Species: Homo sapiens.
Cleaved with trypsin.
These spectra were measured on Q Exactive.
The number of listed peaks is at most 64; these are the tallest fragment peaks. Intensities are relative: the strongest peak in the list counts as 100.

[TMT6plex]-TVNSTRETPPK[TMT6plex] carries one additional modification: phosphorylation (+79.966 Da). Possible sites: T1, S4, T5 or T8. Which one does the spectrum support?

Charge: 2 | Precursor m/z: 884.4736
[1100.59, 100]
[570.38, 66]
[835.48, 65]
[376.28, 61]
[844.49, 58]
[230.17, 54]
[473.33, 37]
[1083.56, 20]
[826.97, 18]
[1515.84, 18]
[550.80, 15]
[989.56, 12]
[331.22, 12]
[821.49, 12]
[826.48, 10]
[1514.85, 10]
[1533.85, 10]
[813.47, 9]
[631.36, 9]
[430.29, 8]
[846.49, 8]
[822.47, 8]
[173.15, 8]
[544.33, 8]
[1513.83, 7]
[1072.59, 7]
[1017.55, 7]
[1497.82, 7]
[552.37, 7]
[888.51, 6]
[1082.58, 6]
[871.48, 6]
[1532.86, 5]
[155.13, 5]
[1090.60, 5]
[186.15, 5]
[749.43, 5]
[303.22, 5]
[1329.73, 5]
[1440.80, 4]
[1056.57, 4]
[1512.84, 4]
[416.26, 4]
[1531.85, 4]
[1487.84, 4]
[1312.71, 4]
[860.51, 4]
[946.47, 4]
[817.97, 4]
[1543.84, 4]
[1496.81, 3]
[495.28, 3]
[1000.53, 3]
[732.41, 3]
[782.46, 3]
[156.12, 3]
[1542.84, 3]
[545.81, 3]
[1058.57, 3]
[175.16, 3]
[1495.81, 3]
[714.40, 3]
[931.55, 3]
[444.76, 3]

Modification at T8 explains b5 at 732.41, b6 at 888.51 and b7 at 1017.55; modification at T5 does not. Ion(s) b4 at 631.36, b6 at 888.51 and b7 at 1017.55: match for T8, no match for S4. What is seen for b1 at 331.22, b2 at 430.29 and b4 at 631.36 fits T8 and does not fit T1. The answer is T8, corresponding to [TMT6plex]-TVNSTRET[Phospho]PPK[TMT6plex].

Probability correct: 99%
Marked peaks: 1100.59 = b8-H3PO4, 570.38 = y3, 835.48 = p-H3PO4(2+), 376.28 = y1, 230.17 = cleaved tag, 473.33 = y2, 550.80 = b8-H3PO4(2+), 989.56 = a7, 331.22 = b1, 631.36 = b4, 430.29 = b2, 544.33 = b3, 1017.55 = b7, 552.37 = y3-H2O, 888.51 = b6, 871.48 = b6-NH3, 303.22 = a1, 860.51 = a6, 1000.53 = b7-NH3, 732.41 = b5, 782.46 = y5-H3PO4, 714.40 = b5-H2O, 444.76 = b6(2+)